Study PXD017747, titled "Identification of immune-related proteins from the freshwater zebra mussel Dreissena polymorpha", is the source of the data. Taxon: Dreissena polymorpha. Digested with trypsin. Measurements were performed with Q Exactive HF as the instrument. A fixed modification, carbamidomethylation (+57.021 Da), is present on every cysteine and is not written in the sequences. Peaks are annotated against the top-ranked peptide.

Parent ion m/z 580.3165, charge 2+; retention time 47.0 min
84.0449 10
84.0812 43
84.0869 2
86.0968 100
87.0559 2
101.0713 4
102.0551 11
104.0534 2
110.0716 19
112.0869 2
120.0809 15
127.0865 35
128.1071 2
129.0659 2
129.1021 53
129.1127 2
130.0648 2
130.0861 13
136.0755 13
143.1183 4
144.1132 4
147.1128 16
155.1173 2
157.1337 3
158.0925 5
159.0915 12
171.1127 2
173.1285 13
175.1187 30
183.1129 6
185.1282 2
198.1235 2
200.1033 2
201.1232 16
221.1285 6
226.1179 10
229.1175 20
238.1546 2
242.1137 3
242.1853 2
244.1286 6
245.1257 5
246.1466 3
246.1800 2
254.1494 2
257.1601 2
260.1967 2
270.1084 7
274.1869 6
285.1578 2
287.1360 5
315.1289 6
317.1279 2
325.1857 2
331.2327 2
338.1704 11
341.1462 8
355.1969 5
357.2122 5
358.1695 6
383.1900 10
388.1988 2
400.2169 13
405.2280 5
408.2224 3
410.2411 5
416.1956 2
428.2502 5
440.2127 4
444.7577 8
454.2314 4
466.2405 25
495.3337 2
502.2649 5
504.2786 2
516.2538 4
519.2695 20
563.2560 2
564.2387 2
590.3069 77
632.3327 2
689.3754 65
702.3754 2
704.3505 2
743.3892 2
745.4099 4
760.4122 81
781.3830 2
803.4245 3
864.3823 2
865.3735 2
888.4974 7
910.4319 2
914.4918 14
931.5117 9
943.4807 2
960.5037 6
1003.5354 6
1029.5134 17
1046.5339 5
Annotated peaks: 175.12 (y1); 274.19 (y2); 405.23 (y3); 519.27 (y4); 590.31 (y5); 689.38 (y6); 760.41 (y7); 931.51 (y8); 1046.53 (y9); 229.12 (b2); 400.22 (b3); 158.09 (y1-NH3); 257.16 (y2-NH3); 388.20 (y3-NH3); 743.39 (y7-NH3); 914.49 (y8-NH3); 1029.51 (y9-NH3); 383.19 (b3-NH3); 454.23 (b4-NH3); 201.12 (a2); 143.12 (internal AV-CO); 171.11 (internal AV); 285.16 (internal VAN); 287.14 (internal DK(+43.01)); 317.13 (internal ANM); 358.17 (internal DK(+43.01)A); 416.20 (internal VANM); 86.10 (immonium L/I); 87.06 (immonium N); 104.05 (immonium M); 112.09 (immonium R-NH3); 129.11 (immonium R)
Best hit: IDK(+43.01)AVANMVR (prob. 90%)
Chemical formula: C48H86N16O15S | Precursor error: +0.4 ppm | Protein match: MIB/HERC2 domain-containing protein (DPMN_077952, A0A9D3YQA5) | Protein's organism: Dreissena polymorpha | Observed mass: 1158.618 Da | Residues whose order the peaks leave open: none